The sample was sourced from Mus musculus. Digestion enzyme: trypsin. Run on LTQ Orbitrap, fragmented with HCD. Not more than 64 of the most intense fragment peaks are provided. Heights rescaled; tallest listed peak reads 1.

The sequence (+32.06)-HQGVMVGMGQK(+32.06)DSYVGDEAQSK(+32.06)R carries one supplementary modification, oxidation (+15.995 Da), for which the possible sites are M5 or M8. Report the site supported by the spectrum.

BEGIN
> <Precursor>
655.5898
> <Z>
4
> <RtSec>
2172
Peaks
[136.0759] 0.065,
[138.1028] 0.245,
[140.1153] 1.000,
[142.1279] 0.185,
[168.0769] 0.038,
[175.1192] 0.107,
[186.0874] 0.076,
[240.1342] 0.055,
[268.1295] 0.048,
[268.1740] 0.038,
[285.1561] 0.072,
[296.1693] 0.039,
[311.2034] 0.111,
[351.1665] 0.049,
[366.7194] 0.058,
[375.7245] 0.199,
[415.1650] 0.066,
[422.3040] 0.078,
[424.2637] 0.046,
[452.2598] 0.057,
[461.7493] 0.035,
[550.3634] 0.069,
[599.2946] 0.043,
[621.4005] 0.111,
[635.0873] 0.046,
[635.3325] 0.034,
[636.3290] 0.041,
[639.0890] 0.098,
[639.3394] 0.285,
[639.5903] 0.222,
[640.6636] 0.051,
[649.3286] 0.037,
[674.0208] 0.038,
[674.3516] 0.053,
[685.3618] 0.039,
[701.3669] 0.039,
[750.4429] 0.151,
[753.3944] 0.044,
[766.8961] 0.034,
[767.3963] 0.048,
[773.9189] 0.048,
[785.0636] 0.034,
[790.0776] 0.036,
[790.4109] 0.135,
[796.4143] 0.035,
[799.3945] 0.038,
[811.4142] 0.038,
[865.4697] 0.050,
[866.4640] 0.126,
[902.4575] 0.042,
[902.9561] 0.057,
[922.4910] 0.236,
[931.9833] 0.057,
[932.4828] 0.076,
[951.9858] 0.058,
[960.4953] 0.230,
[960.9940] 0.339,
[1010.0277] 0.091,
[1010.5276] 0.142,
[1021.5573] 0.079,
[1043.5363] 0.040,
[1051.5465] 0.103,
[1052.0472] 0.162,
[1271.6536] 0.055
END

The site is M5, that is, (+32.06)-HQGVM(+15.99)VGMGQK(+32.06)DSYVGDEAQSK(+32.06)R. The fragment evidence, y16²⁺ at 931.9833, y17²⁺ at 960.4953 and y18²⁺ at 1010.0277, agrees with M5 but not with M8.

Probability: 0.90
Identified fragments:
175.12: y1
422.30: y3
550.36: y4
621.40: y5
311.20: y5²⁺
750.44: y6
375.72: y6²⁺
865.47: y7
922.49: y8
461.75: y8²⁺
1021.56: y9
1271.65: y11
636.33: y11²⁺
773.92: y13²⁺
866.46: y15²⁺
931.98: y16²⁺
960.50: y17²⁺
640.66: y17³⁺
1010.03: y18²⁺
366.72: y6-H2O²⁺
951.99: y17-NH3²⁺
142.13: a1
639.59: parent-CH4SO⁴⁺
285.16: internal-QGV
136.08: Y immonium
932.48: y16²⁺ 13C
960.99: y17²⁺ 13C
1010.53: y18²⁺ 13C